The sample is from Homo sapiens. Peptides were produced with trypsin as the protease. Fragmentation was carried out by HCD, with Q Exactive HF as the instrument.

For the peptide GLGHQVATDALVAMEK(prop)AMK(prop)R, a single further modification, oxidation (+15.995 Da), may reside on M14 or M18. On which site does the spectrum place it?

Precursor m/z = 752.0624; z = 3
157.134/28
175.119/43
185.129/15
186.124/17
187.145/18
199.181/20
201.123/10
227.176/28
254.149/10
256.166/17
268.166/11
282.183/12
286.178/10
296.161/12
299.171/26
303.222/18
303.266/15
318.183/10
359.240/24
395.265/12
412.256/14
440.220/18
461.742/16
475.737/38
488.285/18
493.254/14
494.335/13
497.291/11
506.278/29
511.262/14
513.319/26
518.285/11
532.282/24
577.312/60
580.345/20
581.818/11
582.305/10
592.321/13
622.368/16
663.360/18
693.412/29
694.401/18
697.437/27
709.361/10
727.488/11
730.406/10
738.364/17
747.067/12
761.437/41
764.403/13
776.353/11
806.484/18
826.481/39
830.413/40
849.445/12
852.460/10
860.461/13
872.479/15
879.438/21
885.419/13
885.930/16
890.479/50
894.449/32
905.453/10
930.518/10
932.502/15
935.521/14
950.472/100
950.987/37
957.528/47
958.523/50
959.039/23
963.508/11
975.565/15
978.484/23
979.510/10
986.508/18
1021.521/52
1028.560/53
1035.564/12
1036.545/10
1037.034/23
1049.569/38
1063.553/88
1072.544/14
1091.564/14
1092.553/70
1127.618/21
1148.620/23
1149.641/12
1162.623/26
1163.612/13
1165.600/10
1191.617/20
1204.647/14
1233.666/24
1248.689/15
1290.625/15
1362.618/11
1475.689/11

Modification at M18 explains y4 at 577.312, y5 at 761.437 and y6 at 890.479; modification at M14 does not. The site of modification is M18; the peptide is GLGHQVATDALVAMEK(prop)AM(ox)K(prop)R.

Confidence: strong, 90%
Peak assignments: b10 = 950.472, b11 = 1063.553, y8 = 1092.553, y4 = 577.312, y8-64 = 1028.560, y7 = 1021.521, y6 = 890.479, y1 = 175.119, y5 = 761.437, y6-64 = 826.481, b10^2+ = 475.737, y3 = 506.278, y5-64 = 697.437, y4-64 = 513.319, internal-QVA = 299.171, b12 = 1162.623, y2 = 359.240, b11^2+ = 532.282, b13 = 1233.666, b9 = 879.438, y9 = 1191.617, b7 = 663.360, b9^2+ = 440.220, b15-18^2+ = 738.364, y6-18 = 872.479, b5 = 493.254, y7^2+ = 511.262, b6 = 592.321, b8 = 764.403, a11 = 1035.564, b12^2+ = 581.818